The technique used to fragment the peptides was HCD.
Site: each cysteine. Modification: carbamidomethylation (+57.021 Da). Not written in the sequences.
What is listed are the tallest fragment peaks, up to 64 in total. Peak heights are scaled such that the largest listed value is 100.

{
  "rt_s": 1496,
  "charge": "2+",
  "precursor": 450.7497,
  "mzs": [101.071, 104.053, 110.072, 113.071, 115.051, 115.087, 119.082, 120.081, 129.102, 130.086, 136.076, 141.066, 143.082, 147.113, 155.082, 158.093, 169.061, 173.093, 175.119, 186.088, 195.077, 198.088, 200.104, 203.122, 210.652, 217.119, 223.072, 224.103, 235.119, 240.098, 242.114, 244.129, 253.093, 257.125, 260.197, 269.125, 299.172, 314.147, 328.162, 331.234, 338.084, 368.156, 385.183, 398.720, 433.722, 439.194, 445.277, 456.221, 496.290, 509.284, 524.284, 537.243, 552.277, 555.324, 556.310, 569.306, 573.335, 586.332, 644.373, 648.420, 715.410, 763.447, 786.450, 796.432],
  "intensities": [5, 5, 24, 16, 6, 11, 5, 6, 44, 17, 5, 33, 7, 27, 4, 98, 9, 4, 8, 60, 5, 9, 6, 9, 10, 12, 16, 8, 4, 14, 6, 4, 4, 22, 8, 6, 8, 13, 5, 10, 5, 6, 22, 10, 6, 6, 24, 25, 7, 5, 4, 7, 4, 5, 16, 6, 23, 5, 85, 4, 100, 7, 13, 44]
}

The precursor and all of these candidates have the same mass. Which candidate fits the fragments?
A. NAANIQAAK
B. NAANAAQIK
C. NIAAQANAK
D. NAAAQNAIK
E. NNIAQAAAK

NAAAQNAIK (D).

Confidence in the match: very high
Interpreted peaks: 715.410 (y(7)) | 158.093 (a(2)) | 644.373 (y(6)) | 186.088 (b(2)) | 129.102 (y(1)-H2O) | 147.113 (y(1)) | 456.221 (b(5)) | 445.277 (y(4)) | 573.335 (y(5)) | 385.183 (int AAQN) | 257.125 (b(3)) | 130.086 (y(1)-NH3) | 556.310 (y(5)-NH3) | 240.098 (b(3)-NH3) | 314.147 (int AQN) | 786.450 (y(8)) | 115.087 (int AA-CO) | 331.234 (y(3)) | 169.061 (b(2)-NH3) | 299.172 (int NAI) | 260.197 (y(2)) | 143.082 (int AA) | 439.194 (b(5)-NH3) | 200.104 (int AQ) | 101.071 (Imm-Q) | 328.162 (b(4))